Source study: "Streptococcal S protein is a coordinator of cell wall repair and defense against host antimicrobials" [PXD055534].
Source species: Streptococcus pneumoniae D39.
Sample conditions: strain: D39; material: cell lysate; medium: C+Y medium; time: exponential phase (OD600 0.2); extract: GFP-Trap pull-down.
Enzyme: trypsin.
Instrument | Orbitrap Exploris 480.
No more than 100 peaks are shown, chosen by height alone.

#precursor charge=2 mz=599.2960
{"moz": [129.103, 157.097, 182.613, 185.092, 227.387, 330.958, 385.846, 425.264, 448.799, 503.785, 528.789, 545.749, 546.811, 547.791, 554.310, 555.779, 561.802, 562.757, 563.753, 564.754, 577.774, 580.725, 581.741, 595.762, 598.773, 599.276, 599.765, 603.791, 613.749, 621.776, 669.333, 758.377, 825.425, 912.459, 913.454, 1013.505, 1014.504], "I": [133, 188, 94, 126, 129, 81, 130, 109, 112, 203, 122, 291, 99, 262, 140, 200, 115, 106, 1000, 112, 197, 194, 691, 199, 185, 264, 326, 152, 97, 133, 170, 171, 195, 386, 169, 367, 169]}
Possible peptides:
1. SPTSGVDEHLR | 99%
Modifications: none; Calculated monoisotopic mass: 1196.5786 Da; Species: Streptococcus pneumoniae; Neutral mass: 1196.577 Da; Order not fixed by the main ion series: G5-V6, H9-R11
Explained peaks:
- y3, 425.264
- y4, 554.310
- y5, 669.333
- y7, 825.425
- y8, 912.459
- y9, 1013.505
- y10++, 555.779
- b2, 185.092
- a2, 157.097
- y9 M+1, 1014.504